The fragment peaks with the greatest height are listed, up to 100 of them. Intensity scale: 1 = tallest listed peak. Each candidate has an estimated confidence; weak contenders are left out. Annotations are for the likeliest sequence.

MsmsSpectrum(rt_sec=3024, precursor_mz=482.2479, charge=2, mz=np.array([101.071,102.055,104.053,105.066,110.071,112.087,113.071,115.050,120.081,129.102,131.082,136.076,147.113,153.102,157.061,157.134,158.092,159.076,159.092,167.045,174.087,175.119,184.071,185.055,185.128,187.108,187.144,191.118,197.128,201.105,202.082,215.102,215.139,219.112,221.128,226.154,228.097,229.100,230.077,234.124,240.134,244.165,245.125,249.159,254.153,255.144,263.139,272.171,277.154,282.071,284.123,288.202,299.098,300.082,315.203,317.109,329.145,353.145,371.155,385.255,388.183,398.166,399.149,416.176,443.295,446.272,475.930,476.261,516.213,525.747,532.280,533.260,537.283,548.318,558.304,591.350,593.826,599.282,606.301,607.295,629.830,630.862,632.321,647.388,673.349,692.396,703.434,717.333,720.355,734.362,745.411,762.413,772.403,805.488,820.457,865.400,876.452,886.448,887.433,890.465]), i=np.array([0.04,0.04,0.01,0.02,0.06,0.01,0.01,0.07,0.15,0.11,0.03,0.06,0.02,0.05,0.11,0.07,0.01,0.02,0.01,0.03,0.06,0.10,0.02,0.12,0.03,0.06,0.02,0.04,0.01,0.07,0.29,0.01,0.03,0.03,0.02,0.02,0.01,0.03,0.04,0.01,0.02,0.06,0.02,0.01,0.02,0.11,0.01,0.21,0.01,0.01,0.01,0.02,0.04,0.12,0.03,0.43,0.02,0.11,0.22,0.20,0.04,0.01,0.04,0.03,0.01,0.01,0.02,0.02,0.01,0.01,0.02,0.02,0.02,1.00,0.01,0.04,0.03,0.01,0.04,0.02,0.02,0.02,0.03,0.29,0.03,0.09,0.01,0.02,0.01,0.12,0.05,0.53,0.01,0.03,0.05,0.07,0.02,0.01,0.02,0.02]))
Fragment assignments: y4 at 548.318 | y6 at 762.413 | b3 at 317.109 | y5 at 647.388 | b2 at 202.082 | y2 at 272.171 | y3 at 385.255 | b2-NH3 at 185.055 | b3-NH3 at 300.082 | y2-NH3 at 255.144 | y1 at 175.119 | DV-CO internal at 187.108 | immonium Y at 136.076 | a2 at 174.087 | a4 at 388.183 | b4-NH3 at 399.149 | b3-H2O at 299.098 | ND internal at 230.077 | b4 at 416.176 | NDV internal at 329.145 | b2-H2O at 184.071 | y7 at 876.452 | immonium R-NH3 at 112.087 | YL internal at 277.154 | YL-CO internal at 249.159 | VY internal at 263.139 | y1-NH3 at 158.092 | DV internal at 215.102 | b4-H2O at 398.166
Sequences that fit:
* SNDVYLPR [0.99]
Formula: C42H66N12O14
Calculated monoisotopic mass: 962.4821 Da
Mass error: -0.9 ppm
Cleavages seen: 7 of 7

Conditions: Sample details: material: tempeh; extract: SDS lysate, S-Trap tryptic peptides. Protease: trypsin. MS2 spectra: HCD, acquired on Orbitrap Exploris 480.